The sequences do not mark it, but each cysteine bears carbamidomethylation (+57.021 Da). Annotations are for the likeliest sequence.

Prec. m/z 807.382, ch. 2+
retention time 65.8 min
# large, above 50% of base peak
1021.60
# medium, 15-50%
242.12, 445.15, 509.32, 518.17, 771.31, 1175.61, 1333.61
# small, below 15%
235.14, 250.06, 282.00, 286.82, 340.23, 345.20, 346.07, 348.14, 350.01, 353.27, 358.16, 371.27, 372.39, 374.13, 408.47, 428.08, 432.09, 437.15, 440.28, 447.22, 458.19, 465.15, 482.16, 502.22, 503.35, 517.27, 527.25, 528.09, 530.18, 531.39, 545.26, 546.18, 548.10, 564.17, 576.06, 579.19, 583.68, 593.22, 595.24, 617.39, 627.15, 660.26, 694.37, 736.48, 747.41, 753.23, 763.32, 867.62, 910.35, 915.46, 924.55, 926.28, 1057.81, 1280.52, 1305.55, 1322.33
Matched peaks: 345.20 (y3 +VVK), 617.39 (y6 +GNT), 867.62 (y8 +YS), 924.55 (y9 +G), 1021.60 (y10 +P), 465.15 (b4), 593.22 (b5 +Q), 747.41 (b7 +PG), 910.35 (b8 +Y), 447.22 (b4-H2O), 437.15 (a4)
Candidates:
#1 YEN(+0.98)GQPGYSGNTVVK (95%)
Modified residues: deamidation on N3
Formula: C70H104N18O26
Calculated mass: 1612.7369 Da
Matched intensity: 24%
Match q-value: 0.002
Protein match: Calpain-like cysteine peptidase, putative (CGC20_38485, E9BBX4)

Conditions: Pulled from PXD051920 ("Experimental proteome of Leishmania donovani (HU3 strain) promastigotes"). The origin of the sample is Leishmania donovani. Sample conditions: strain: HU3; material: promastigote cells; time: mid-logarithmic growth phase; medium: RPMI with 10% fetal bovine serum and hemin. Proteins were subjected to digestion with trypsin. Note that the instrument was LTQ Orbitrap Velos. Low-resolution MS/MS; allow 0.5 m/z on fragment masses.